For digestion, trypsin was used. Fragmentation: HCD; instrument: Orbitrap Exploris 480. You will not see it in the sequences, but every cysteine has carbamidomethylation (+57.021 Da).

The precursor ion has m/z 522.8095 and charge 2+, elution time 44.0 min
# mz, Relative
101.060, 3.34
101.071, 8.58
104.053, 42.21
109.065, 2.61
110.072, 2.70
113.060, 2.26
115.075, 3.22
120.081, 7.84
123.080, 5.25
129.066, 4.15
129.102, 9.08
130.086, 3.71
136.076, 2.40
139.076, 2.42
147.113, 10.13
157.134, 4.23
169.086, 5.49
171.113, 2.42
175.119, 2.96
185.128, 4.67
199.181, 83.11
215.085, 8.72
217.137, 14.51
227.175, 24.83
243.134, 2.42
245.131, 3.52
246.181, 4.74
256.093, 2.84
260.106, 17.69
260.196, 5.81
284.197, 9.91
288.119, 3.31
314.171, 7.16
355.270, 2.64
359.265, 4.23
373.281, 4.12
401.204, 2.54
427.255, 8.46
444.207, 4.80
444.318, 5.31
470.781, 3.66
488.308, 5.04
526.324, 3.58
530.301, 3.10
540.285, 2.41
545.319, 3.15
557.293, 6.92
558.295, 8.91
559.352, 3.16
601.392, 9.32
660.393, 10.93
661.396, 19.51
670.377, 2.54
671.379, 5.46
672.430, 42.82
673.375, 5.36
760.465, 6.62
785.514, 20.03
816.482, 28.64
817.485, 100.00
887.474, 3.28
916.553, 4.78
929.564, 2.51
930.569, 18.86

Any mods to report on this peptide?
No, nothing to report.

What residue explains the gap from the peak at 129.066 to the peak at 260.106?
They sit 131.040 apart, and that matches methionine (M) (residue mass 131.040).

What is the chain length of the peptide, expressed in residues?
It contains 10 residues.

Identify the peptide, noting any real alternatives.
GAMIAIELVK (0.99)

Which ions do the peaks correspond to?
147.11 y1, 246.18 y2, 359.27 y3, 488.31 y4, 601.39 y5, 672.43 y6, 785.51 y7, 916.55 y8, 129.07 b2, 260.11 b3, 129.10 y1-H2O, 130.09 y1-NH3, 101.07 a2, 314.17 internal-AIE, 427.26 internal-IAIE, 104.05 imm M

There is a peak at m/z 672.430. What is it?
The peak at m/z 672.430 is the ion y6, which here means the last 6 residues (AIELVK), charge 1+.

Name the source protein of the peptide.
4-aminobutyrate aminotransferase (ScoT_14830, A0AA37BW27, Streptomyces albidoflavus), residues 372 to 381; it is shared, with other genes numbering 1.

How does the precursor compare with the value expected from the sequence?
Error -0.4 ppm vs. calculated m/z 522.8097.

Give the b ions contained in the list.
b2 and b3.